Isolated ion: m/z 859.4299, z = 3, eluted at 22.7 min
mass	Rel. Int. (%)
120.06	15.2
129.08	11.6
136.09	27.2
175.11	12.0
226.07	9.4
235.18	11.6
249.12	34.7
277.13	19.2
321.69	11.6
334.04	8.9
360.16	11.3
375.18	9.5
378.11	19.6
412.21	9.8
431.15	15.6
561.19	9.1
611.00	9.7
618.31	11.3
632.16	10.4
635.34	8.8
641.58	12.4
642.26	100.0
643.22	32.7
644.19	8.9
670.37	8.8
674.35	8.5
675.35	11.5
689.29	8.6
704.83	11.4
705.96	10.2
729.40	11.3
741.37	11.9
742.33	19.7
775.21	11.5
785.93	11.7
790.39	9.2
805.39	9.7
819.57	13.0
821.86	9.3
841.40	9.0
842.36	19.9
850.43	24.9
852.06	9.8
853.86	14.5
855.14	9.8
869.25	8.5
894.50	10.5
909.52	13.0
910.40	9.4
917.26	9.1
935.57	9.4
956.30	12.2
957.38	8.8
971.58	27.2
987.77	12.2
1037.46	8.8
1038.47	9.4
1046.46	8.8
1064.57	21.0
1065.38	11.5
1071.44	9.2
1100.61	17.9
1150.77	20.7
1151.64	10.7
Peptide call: LYTAWAYKHELEDNTVPEIQR
Confidence: very strong, 99%
Calculated monoisotopic mass: 2575.2707 Da
Mass error: -1.1 ppm
Explained intensity: 50%
Bond coverage: 13 of 20
Protein match: RNA helicase (l(2)37Cb, Q9VIZ3)
Taxon: Drosophila melanogaster
Observed mass: 2575.268 Da
Order not fixed by the main ion series: L1-Y2, A6-Y7, H9-E10, L11-E12, P17-Q20
Assignments:
642.26 y5
249.12 a2
643.22 y5 isotope
136.09 immonium Y
971.58 y16(2+)
1064.57 y17(2+)
1150.77 y19(2+)
842.36 y7
378.11 b3
277.13 b2
431.15 b4-18
909.52 b15-18(2+)
956.30 y8
175.11 y1
741.37 y6
321.69 y5(2+)
632.16 b10(2+)
1071.44 y9
790.39 y13(2+)
635.34 b5
957.38 y8 isotope
689.29 b11(2+) or b6-17
869.25 b7

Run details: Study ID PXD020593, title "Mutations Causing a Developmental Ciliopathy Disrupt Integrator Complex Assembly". The study's record names Drosophila melanogaster and Homo sapiens. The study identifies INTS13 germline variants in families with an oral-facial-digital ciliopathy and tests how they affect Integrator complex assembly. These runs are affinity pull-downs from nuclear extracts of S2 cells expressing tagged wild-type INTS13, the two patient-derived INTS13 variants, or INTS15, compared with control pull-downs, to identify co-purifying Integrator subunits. Recorded for this sample: strain: S2. Digestion: trypsin. Spectra were acquired on Orbitrap Fusion. Expect fragment mass errors of up to 0.5 m/z.